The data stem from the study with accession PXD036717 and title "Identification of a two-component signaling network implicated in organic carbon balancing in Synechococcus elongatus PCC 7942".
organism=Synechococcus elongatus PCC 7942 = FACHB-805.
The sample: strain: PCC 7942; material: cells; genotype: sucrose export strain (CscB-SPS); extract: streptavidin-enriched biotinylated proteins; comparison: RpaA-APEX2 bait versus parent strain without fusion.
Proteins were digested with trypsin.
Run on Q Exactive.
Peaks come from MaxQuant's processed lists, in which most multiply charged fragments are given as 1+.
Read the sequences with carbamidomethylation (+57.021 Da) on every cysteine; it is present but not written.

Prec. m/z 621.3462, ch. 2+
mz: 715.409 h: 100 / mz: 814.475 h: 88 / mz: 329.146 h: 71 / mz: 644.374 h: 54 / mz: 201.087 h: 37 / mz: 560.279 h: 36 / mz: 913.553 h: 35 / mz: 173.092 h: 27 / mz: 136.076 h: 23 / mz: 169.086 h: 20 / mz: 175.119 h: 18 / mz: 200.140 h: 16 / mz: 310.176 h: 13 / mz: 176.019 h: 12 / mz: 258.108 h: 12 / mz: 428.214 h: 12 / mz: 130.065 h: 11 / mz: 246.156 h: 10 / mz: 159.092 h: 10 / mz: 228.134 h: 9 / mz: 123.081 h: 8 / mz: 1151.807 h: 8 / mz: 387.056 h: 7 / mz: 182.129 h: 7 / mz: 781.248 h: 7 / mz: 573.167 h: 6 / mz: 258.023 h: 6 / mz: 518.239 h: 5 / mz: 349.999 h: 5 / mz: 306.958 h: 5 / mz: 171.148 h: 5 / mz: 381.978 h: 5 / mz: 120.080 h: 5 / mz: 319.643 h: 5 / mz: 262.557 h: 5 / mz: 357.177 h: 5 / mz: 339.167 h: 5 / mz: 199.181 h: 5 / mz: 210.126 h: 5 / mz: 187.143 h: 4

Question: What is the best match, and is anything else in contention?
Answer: AEQVVAGVELAR (0.99)

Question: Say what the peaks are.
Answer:
- a2+, 173.09
- y1+, 175.12
- int(QV-CO), 200.14
- b2+, 201.09
- int(QV), 228.13
- y2+, 246.16
- int(EQ), 258.11
- b3+, 329.15
- int(EQV-H2O), 339.17
- int(EQV), 357.18
- b4+, 428.21
- y6+, 644.37
- y7+, 715.41
- y8+, 814.48
- y9+, 913.55